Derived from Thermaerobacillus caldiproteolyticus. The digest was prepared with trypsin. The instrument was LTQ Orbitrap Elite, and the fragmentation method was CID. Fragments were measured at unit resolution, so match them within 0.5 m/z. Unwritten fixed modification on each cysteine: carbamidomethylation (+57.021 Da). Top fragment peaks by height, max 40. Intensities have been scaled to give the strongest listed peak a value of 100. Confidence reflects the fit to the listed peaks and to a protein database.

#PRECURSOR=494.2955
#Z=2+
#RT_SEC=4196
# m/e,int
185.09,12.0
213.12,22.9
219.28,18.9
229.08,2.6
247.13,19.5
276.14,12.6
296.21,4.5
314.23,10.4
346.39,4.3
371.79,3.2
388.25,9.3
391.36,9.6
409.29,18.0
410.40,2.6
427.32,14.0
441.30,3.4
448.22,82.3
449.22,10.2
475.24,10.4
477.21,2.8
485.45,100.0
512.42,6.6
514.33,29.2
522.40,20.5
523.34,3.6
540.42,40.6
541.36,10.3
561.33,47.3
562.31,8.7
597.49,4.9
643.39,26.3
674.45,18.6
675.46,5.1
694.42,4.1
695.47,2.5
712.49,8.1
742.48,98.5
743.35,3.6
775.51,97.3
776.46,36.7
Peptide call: IVTILGDTR
Est. probability: 0.99
Other possibilities: none
PTMs: none | Molecular formula: C43H78N12O14 | Cleavages seen: 6 of 8 | Source protein: Ribonuclease Z (rnz, A0A7W0BWF6)
Annotated peaks:
  485.45 parent-H2O++
  775.51 y7+
  448.22 y4+
  561.33 y5+
  540.42 b5+
  776.46 y7+ 13C
  213.12 b2+
  522.40 b5-H2O+
  674.45 y6+
  409.29 b4-H2O+
  427.32 b4+
  276.14 y2+
  185.09 a2+
  314.23 b3+
  541.36 b5+ 13C
  449.22 y4+ 13C
  391.36 y3+
  388.25 y7++
  562.31 y5+ 13C
  712.49 b7+
  512.42 a5+
  675.46 y6+ 13C
  597.49 b6+
  296.21 b3-H2O+
  694.42 b7-H2O+
  523.34 b5-H2O+ 13C
  410.40 b4-H2O+ 13C